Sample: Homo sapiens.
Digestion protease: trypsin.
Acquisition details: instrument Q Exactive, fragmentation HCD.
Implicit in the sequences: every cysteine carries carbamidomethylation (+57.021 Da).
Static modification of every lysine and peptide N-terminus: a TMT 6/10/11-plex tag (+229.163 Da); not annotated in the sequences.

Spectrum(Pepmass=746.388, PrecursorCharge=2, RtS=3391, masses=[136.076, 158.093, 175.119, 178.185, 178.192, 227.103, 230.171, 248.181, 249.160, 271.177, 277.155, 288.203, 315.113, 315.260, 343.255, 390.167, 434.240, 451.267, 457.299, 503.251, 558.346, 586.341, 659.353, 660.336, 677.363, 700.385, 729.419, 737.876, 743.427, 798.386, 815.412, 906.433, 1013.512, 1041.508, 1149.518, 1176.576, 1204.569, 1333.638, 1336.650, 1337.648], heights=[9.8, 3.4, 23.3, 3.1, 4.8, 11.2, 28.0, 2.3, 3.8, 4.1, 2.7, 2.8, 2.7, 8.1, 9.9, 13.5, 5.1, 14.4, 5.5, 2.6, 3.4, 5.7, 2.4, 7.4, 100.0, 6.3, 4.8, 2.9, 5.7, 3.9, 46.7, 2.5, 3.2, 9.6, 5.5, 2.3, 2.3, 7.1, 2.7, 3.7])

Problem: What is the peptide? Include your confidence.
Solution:
* INENDPEYIR (99%)

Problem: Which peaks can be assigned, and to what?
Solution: 175.119 is y1 | 288.203 is y2 | 451.267 is y3 | 677.363 is y5 | 906.433 is y7 | 1149.518 is y9 | 343.255 is b1 | 457.299 is b2 | 586.341 is b3 | 700.385 is b4 | 815.412 is b5 | 1041.508 is b7 | 1204.569 is b8 | 158.093 is y1-NH3 | 271.177 is y2-NH3 | 434.240 is y3-NH3 | 659.353 is y5-H2O | 660.336 is y5-NH3 | 798.386 is b5-NH3 | 315.260 is a1 | 558.346 is a3 | 1013.512 is a7 | 1176.576 is a8 | 737.876 is parent-NH3^2 | 227.103 is internal-PE | 249.160 is internal-YI-CO | 277.155 is internal-YI | 390.167 is internal-PEY | 503.251 is internal-PEYI | 136.076 is immonium Y | 230.171 is intact tag